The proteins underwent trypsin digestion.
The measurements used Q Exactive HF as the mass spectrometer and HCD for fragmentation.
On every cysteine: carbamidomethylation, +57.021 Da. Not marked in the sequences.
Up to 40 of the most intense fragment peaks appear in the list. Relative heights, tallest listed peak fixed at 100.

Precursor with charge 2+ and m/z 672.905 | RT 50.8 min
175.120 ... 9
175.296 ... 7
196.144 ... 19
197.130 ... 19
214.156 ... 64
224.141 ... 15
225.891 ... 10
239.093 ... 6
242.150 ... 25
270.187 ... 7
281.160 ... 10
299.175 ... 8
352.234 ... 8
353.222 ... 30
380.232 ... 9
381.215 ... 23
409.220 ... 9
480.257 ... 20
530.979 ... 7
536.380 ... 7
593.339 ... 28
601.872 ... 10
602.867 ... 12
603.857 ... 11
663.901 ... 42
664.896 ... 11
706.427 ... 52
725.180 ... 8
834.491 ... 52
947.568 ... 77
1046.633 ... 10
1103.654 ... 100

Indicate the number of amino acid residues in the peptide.
12 residues in total.

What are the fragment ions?
175.120 y1, 409.220 y3, 480.257 y4, 593.339 y5, 706.427 y6, 834.491 y7, 947.568 y8, 1046.633 y9, 1103.654 y10, 242.150 b2, 299.175 b3, 224.141 b2-H2O, 281.160 b3-H2O, 380.232 b4-H2O, 381.215 b4-NH3, 214.156 a2, 663.901 p-H2O(2+)

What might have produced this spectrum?
QIGVLQLIAAYR
Est. probability: 99%
Runners-up: none

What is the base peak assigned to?
The ion y10 gives the peak at m/z 1103.654; it corresponds to the last 10 residues (GVLQLIAAYR), charge 1+.

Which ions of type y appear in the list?
y1, y3, y4, y5, y6, y7, y8, y9 and y10.